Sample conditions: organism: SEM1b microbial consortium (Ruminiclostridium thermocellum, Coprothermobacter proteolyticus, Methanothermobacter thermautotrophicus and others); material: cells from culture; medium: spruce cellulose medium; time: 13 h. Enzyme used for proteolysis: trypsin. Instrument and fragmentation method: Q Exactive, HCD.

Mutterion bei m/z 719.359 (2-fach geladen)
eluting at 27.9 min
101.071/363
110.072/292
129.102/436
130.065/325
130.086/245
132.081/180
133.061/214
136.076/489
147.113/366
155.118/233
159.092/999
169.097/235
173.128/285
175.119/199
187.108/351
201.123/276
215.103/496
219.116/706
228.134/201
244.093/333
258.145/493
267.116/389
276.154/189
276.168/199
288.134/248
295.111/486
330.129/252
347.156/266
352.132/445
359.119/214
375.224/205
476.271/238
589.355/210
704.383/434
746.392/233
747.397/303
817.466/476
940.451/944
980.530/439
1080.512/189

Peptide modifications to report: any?
Nope.

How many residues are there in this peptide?
It contains 12 residues.

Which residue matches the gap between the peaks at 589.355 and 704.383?
The gap comes to 115.028. The residue that fits is aspartate (D), residue mass 115.027.

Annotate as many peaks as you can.
| m/z | ion |
|---|---|
| 147.113 | y1 |
| 276.154 | y2 |
| 375.224 | y3 |
| 476.271 | y4 |
| 589.355 | y5 |
| 704.383 | y6 |
| 817.466 | y7 |
| 980.530 | y8 |
| 215.103 | b2 |
| 330.129 | b3 |
| 129.102 | y1-H2O |
| 130.086 | y1-NH3 |
| 258.145 | y2-H2O |
| 187.108 | a2 |
| 359.119 | internal-DDQ |
| 101.071 | Q immonium |
| 136.076 | Y immonium |

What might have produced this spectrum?
1) VDDQYIDLTVEK (prob. 0.99)